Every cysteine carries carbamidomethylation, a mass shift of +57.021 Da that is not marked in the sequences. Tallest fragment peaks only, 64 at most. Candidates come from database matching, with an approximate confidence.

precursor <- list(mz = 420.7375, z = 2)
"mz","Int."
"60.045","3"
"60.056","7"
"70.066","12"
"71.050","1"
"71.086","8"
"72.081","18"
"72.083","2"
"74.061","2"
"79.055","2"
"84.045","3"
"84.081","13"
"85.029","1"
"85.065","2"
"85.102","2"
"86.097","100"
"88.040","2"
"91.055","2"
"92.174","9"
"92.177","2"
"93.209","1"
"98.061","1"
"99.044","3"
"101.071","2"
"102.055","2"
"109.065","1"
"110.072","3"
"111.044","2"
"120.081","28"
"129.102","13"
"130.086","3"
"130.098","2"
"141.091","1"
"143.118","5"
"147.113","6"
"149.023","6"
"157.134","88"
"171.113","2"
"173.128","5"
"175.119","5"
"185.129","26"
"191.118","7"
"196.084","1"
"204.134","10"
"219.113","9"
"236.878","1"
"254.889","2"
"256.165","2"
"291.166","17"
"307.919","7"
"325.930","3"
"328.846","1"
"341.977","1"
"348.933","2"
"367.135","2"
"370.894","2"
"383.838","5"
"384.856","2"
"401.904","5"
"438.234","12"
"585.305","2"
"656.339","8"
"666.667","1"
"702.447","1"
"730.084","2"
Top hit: ALAFFSGK, probable, 90%
Mods: none; Intensity explained: 69%; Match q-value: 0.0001; Source protein: PTS system permease for N-acetylglucosamine and glucose (nagE, B6ERZ1); Location: 146-153; Observed mass: 839.460 Da; Residues the ladder does not order: A1-L2
Fragment annotation: 86.10 Imm-L/I, 157.13 a2, 120.08 Imm-F, 185.13 b2, 291.17 y3, 84.08 Imm-K-NH3, 129.10 y1-H2O, 438.23 y4, 204.13 y2, 219.11 int(AF), 656.34 y6, 191.12 int(AF-CO), 147.11 y1, 130.09 y1-NH3, 60.05 Imm-S, 256.17 b3, 585.31 y5

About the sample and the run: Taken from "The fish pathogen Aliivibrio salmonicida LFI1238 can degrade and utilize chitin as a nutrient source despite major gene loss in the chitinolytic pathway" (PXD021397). Organism of origin: Aliivibrio salmonicida LFI1238. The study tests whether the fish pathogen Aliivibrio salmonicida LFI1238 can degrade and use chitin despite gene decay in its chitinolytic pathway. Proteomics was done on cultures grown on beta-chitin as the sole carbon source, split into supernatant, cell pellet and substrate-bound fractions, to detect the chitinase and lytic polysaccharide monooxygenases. The sample: strain: LFI1238; medium: minimal medium with 1% beta-chitin as sole carbon source; time: mid-exponential phase. The sample was digested using trypsin. Run on Q Exactive, fragmented with HCD.